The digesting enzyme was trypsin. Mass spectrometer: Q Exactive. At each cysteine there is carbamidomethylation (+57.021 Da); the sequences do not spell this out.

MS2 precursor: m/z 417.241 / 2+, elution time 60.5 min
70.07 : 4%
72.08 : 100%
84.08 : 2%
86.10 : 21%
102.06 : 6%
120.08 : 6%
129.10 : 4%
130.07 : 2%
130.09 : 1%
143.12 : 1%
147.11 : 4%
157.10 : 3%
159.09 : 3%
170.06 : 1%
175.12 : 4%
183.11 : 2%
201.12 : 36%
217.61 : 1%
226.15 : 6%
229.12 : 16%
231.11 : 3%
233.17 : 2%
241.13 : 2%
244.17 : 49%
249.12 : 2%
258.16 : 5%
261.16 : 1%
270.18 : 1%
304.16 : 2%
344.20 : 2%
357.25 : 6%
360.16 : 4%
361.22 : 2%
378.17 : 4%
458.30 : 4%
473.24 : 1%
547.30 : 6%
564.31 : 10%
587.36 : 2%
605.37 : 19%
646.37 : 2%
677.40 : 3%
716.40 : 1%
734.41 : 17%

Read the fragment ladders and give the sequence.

The 2+ precursor ion, m/z 417.241, has neutral mass 832.467 Da.

The y ladder begins at 19.018 (water plus a proton) and is read from the C-terminus:
y1 147.11: +128.09 = K
y2 244.17: +97.06 = P
y3 357.25: +113.08 = L/I
y4 458.30: +101.05 = T
y5 605.37: +147.07 = F
y6 734.41: +129.04 = E
MH+ minus the last y ion: 99.06 = V

Sequence matched: VEFTLPK (theoretical mass 832.469 Da). Telling L from I takes more than these masses.

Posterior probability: 99%
Ions assigned:
70.07  imm(P)
72.08  imm(V)
84.08  imm(K-NH3)
86.10  imm(L/I)
102.06  imm(E)
120.08  imm(F)
129.10  y1-H2O
130.09  y1-NH3
147.11  y1
201.12  a2
226.15  y2-H2O
229.12  b2
231.11  int. FT-H2O
244.17  y2
249.12  int. FT
357.25  y3
360.16  int. EFT-H2O
378.17  int. EFT
458.30  y4
587.36  y5-H2O
605.37  y5
716.40  y6-H2O
734.41  y6